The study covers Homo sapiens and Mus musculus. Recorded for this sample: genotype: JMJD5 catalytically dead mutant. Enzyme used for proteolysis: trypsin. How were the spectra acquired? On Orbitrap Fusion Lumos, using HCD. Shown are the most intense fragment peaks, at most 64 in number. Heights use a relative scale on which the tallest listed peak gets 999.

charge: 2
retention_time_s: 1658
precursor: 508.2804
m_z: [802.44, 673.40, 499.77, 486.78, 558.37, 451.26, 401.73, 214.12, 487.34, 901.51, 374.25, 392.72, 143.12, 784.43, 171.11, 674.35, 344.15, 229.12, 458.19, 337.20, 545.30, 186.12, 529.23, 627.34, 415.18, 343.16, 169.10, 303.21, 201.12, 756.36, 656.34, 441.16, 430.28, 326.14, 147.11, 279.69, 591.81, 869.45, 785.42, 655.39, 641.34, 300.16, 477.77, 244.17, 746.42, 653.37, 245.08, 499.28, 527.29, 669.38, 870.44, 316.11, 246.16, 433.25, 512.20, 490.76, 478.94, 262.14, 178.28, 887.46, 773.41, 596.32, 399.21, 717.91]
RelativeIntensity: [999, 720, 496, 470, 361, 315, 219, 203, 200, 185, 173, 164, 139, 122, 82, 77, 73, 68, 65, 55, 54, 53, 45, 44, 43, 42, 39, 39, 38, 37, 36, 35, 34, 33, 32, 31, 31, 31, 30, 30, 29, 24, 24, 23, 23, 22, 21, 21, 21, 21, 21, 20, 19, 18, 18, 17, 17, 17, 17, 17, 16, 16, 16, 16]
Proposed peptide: [Carbamyl]-AVEDAIARK
Reliability: 75%
Runners-up: none of these (confidence 25%)
Precursor neutral mass: 1014.546 Da
Annotation:
147.11,y_1
303.21,y_2
374.25,y_3
487.34,y_4
558.37,y_5
279.69,y_5++
673.40,y_6
337.20,y_6++
802.44,y_7
401.73,y_7++
901.51,y_8
451.26,y_8++
214.12,b_2
343.16,b_3
458.19,b_4
529.23,b_5
869.45,b_8
655.39,y_6-H2O
784.43,y_7-H2O
785.42,y_7-NH3
392.72,y_7-H2O++
186.12,a_2
499.28,prec-H2O++
499.77,prec-NH3++
201.12,internal-VE-CO
229.12,internal-VE
245.08,internal-ED
300.16,internal-DAI
316.11,internal-EDA
326.14,internal-VED-H2O
344.15,internal-VED
415.18,internal-VEDA